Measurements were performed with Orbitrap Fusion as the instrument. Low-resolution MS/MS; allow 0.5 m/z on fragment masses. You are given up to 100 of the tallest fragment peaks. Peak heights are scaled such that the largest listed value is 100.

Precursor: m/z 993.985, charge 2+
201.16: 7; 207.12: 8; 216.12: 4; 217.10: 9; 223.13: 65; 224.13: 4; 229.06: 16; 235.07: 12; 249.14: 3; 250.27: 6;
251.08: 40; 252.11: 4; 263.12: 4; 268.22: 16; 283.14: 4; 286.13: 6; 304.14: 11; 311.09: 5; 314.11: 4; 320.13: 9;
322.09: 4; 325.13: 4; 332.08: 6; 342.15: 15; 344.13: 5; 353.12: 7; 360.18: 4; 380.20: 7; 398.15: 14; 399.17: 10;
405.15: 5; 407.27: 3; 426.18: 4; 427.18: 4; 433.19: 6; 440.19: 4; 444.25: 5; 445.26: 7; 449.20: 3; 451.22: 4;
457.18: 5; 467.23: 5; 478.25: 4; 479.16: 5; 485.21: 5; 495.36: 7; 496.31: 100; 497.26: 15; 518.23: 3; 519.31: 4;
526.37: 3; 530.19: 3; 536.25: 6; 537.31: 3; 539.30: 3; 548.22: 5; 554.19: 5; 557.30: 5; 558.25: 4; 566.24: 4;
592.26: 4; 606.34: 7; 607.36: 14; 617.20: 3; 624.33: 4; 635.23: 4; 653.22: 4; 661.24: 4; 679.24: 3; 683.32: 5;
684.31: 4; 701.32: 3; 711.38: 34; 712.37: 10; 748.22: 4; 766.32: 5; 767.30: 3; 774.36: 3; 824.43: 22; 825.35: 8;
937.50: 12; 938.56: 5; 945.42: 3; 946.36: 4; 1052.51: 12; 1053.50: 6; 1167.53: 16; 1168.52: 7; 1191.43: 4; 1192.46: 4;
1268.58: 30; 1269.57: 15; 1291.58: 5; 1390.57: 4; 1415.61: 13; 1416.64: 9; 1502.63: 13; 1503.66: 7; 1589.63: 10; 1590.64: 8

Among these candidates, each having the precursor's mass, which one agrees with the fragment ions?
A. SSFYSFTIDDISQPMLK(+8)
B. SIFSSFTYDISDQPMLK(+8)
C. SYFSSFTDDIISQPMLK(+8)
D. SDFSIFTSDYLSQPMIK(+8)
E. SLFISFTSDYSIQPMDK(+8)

The answer is C, SYFSSFTDDIISQPMLK(+8). b and y ions that find a matching peak: 13 for A, 5 for B, 18 for C, 6 for D and 4 for E.

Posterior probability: 0.99
What each peak is:
a2: 223.13
b2: 251.08
y2: 268.22
b3-H2O: 380.20
b3: 398.15
y3: 399.17
a4: 457.18
b4-H2O: 467.23
y4-H2O: 478.25
y4-NH3: 479.16
b4: 485.21
y4: 496.31
y4 iso1: 497.26
b5-H2O: 554.19
y5-H2O: 606.34
y5-NH3: 607.36
y5: 624.33
b6-H2O: 701.32
y6: 711.38
y6 iso1: 712.37
y7: 824.43
y7 iso1: 825.35
y8: 937.50
y8 iso1: 938.56
y9: 1052.51
y9 iso1: 1053.50
y10: 1167.53
y10 iso1: 1168.52
y11: 1268.58
y11 iso1: 1269.57
y12: 1415.61
y12 iso1: 1416.64
y13: 1502.63
y13 iso1: 1503.66
y14: 1589.63
y14 iso1: 1590.64